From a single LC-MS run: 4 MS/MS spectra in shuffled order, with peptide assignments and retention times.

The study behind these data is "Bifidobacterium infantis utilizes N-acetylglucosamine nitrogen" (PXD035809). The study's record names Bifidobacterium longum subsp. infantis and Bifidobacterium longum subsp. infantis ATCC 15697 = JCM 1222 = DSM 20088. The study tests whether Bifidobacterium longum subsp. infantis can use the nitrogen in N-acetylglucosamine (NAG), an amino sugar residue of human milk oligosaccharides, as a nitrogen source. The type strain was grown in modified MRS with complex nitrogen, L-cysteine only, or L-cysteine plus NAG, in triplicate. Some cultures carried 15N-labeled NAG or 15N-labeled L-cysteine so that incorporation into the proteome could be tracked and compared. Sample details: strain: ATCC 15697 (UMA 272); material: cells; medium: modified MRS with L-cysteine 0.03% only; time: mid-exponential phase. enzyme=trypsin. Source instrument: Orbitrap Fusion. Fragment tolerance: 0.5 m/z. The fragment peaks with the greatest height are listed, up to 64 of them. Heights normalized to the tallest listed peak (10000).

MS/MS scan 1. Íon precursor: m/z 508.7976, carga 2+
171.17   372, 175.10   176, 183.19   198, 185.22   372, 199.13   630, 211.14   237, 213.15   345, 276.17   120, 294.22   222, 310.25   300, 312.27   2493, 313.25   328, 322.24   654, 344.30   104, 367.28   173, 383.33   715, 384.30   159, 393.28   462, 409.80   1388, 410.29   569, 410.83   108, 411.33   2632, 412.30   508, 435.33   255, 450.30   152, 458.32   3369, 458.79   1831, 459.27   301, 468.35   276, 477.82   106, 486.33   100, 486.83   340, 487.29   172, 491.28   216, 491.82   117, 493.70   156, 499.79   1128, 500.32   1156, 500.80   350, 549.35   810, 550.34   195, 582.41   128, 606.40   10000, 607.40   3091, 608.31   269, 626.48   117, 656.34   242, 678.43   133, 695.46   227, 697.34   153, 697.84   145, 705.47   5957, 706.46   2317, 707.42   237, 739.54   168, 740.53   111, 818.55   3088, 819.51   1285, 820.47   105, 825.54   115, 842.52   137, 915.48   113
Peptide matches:
- TPIVGNLFR | very strong, 99%
Peak identities:
- a2, 171.17
- b2, 199.13
- b3-H2O, 294.22
- b3, 312.27
- y2, 322.24
- a4, 383.33
- b4-H2O, 393.28
- y7++, 409.80
- b4, 411.33
- b4 isotope, 412.30
- y3, 435.33
- y8++, 458.32
- b5, 468.35
- parent-H2O++, 499.79
- y4, 549.35
- y4 isotope, 550.34
- y5, 606.40
- y5 isotope, 607.40
- b7, 695.46
- y6, 705.47
- y6 isotope, 706.46
- y7, 818.55
- y7 isotope, 819.51
RT: 30.7 min

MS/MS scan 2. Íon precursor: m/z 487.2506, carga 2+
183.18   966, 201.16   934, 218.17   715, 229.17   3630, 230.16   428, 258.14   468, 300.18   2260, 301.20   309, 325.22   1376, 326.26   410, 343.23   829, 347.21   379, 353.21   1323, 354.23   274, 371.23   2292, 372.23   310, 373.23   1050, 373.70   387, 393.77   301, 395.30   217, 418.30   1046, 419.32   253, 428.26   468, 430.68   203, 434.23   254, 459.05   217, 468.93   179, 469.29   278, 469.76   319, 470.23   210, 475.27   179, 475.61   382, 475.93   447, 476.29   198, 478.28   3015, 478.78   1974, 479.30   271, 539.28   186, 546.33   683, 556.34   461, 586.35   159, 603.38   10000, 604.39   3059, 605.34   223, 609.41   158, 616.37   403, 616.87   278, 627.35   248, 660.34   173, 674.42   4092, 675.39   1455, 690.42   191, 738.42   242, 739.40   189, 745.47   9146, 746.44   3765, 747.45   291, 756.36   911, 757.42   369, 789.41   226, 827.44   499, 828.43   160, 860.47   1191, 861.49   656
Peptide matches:
- LDAAGQAEAK | very strong, 99%
Peak identities:
- a2 or y2-NH3, 201.16
- y2, 218.17
- b2, 229.17
- b3, 300.18
- a4, 343.23
- y3, 347.21
- b4-H2O, 353.21
- b4, 371.23
- b4 isotope, 372.23
- y8++, 373.23
- y4, 418.30
- y4 isotope, 419.32
- b5, 428.26
- parent-H2O++, 478.28
- b6-NH3, 539.28
- y5, 546.33
- b6, 556.34
- y6, 603.38
- y6 isotope, 604.39
- b7, 627.35
- y7, 674.42
- y7 isotope, 675.39
- b8-H2O, 738.42
- y8, 745.47
- y8 isotope, 746.44
- b8, 756.36
- b8 isotope, 757.42
- b9, 827.44
- b9 isotope, 828.43
- y9, 860.47
- y9 isotope, 861.49
RT: 13.9 min

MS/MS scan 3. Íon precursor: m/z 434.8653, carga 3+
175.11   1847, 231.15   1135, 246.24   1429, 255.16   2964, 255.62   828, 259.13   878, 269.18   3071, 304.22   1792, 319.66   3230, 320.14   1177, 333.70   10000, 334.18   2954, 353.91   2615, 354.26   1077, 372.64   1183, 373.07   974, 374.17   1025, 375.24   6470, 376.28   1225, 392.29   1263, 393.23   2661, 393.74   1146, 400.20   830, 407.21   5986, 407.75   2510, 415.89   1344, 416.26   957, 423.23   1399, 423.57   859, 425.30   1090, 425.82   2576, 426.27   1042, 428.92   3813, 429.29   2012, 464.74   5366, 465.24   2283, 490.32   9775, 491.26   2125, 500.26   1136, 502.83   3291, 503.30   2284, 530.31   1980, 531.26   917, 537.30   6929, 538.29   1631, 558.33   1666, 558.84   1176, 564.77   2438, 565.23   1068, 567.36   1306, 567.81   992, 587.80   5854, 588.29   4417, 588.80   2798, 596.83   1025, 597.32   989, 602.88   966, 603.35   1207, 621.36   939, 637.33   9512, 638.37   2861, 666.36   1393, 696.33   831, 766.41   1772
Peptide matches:
- GADRHEFDAER | very strong, 99%
Peak identities:
- y1, 175.11
- b5++, 269.18
- y2, 304.22
- b6++, 333.70
- y3, 375.24
- y3 isotope, 376.28
- b4, 400.20
- b7++, 407.21
- parent-H2O+++, 428.92
- b8++, 464.74
- y4, 490.32
- y4 isotope, 491.26
- b9++, 500.26
- y8++, 530.31
- b5, 537.30
- b5 isotope, 538.29
- b10++, 564.77
- y9++, 587.80
- y5, 637.33
- y5 isotope, 638.37
- b6, 666.36
- y6, 766.41
RT: 13.9 min

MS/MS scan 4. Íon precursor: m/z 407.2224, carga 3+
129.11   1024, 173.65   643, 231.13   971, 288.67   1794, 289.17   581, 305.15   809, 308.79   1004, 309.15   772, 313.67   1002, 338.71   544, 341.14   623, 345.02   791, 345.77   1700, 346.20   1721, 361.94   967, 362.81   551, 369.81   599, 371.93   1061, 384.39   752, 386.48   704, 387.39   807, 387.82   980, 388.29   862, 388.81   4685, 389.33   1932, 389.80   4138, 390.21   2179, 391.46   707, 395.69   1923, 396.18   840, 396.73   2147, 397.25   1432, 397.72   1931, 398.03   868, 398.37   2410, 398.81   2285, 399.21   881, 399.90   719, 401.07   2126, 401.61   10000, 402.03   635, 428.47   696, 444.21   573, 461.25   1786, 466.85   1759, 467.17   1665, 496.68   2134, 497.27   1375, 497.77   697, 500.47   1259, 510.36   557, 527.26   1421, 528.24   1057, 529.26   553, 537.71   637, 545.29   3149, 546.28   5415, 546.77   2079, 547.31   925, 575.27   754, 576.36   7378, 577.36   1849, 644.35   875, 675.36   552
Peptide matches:
- KVSETVDDAKK | very strong, 99%
Peak identities:
- y1-H2O, 129.11
- y3++, 173.65
- y4++, 231.13
- y5++, 288.67
- b6-H2O++, 313.67
- y3, 346.20
- y7++, 388.81
- y4, 461.25
- y9++, 496.68
- b5-H2O, 527.26
- b5, 545.29
- y10++, 546.28
- y5, 576.36
- y5 isotope, 577.36
- b6, 644.35
- y6, 675.36
RT: 10.3 min